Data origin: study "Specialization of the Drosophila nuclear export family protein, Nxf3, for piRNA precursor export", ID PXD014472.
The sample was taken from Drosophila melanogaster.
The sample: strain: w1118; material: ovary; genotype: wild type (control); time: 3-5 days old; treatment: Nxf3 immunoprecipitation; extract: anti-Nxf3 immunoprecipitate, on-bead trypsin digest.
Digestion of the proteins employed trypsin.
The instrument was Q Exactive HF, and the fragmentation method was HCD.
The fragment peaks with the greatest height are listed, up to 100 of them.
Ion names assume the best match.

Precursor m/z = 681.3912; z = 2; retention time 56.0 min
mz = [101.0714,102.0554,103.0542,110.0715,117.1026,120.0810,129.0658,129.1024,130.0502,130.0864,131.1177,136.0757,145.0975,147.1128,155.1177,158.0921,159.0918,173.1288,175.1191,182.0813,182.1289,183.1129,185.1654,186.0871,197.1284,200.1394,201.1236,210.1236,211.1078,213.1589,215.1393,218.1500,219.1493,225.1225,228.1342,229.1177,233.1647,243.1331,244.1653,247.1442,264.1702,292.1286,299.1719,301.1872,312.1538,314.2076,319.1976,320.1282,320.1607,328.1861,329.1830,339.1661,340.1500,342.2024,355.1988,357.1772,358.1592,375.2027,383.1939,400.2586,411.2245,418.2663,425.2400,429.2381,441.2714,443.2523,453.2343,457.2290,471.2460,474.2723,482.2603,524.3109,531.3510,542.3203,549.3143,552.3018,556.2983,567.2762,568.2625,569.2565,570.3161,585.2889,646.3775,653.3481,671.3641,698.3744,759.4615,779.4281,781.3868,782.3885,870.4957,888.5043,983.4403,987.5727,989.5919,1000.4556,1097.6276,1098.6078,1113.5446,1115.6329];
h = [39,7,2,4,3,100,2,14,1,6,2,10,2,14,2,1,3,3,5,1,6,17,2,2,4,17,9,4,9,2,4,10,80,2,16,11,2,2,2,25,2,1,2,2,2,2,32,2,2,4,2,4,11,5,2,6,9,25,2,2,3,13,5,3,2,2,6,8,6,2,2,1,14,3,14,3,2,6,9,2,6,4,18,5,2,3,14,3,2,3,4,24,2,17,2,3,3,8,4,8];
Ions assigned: y1+ = 147.11, y2+ = 218.15, y3+ = 319.20, y4+ = 418.27, y5+ = 531.35, y6+ = 646.38, y7+ = 759.46, y8+ = 888.50, y9+ = 987.57, y10+ = 1115.63, b2+ = 247.14, b3+ = 375.20, b4+ = 474.27, y1-H2O+ = 129.10, y1-NH3+ = 130.09, y2-H2O+ = 200.14, y2-NH3+ = 201.12, y3-H2O+ = 301.19, y4-H2O+ = 400.26, y8-H2O+ = 870.50, y10-H2O+ = 1097.63, y10-NH3+ = 1098.61, y10-H2O++ = 549.31, a2+ = 219.15, internal LV-CO = 185.17, internal VE-H2O = 211.11, internal LV = 213.16, internal EI-CO = 215.14, internal EI-H2O = 225.12, internal VQ = 228.13, internal VE = 229.12, internal EI = 243.13, internal LVT = 314.21, internal DLV = 328.19, internal QVE-H2O = 339.17, internal EID-H2O = 340.15, internal VEI = 342.20, internal QVE = 357.18, internal EID = 358.16, internal DLVT = 429.24, internal IDLV = 441.27, internal VEID = 457.23, internal EIDL = 471.25, immonium Q = 101.07, immonium E = 102.06, immonium F = 120.08
Call: FVQVEIDLVTAK
Probability: 0.99
Modifications: none
Elemental formula: C63H104N14O19
Mass error: +5.6 ppm
Intensity explained: 78%
Backbone bonds with an ion: 10 of 11
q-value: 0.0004
Protein: Tropomyosin-2 (Tm2, P09491)
Position in protein: 50-61
Species: Drosophila melanogaster
Measured neutral mass: 1360.768 Da